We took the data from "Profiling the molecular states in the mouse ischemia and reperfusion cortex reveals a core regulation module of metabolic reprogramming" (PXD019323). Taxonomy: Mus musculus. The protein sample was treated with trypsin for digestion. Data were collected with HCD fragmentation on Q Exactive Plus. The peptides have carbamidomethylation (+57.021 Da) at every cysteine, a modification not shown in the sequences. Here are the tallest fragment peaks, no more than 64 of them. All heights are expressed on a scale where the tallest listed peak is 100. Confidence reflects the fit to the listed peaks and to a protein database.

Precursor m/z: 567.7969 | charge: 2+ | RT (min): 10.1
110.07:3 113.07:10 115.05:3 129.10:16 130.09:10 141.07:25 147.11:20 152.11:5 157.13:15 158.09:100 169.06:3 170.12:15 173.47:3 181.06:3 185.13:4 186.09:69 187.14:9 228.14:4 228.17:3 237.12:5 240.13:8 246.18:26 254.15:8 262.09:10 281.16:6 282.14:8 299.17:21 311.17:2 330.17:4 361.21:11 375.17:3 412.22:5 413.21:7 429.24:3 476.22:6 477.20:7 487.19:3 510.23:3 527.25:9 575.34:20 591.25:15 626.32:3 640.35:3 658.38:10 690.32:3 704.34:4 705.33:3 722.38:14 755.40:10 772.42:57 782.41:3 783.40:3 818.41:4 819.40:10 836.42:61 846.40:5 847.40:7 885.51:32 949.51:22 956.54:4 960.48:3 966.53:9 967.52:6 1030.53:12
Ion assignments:
  147.11 y1+ +K
  246.18 y2+ +V
  361.21 y3+ +D
  575.34 y4+ +K[hydroxyisobutyryl]
  722.38 y5+ +M[Oxidation]
  836.42 y6+ +N
  949.51 y7+ +I
  186.09 b2+ +NA
  299.17 b3+ +I
  129.10 y1-H2O+
  130.09 y1-NH3+
  228.17 y2-H2O+
  658.38 y5-CH4SO+
  772.42 y6-CH4SO+
  818.41 y6-H2O+
  819.40 y6-NH3+
  885.51 y7-CH4SO+
  169.06 b2-NH3+
  281.16 b3-H2O+
  282.14 b3-NH3+
  158.09 a2+
  157.13 internal AI-CO
  185.13 internal AI
  228.14 internal IN
  262.09 internal NM[Oxidation]
  330.17 internal K[hydroxyisobutyryl]D
  375.17 internal INM[Oxidation]
  429.24 internal K[hydroxyisobutyryl]DV
  476.22 internal NM[Oxidation]K[hydroxyisobutyryl]
  477.20 internal M[Oxidation]K[hydroxyisobutyryl]D
  591.25 internal NM[Oxidation]K[hydroxyisobutyryl]D
Rank 1: NAINM[Oxidation]K[hydroxyisobutyryl]DVK
Estimated confidence: strong
Competing matches: none close
Calculated monoisotopic mass: 1133.5751 Da; Error: +3.7 ppm; Intensity explained: 75%; Bonds covered: 7 of 8; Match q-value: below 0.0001; From protein: Synaptotagmin-1 (Syt1, P46096); Location: 99-107; Measured neutral mass: 1133.579 Da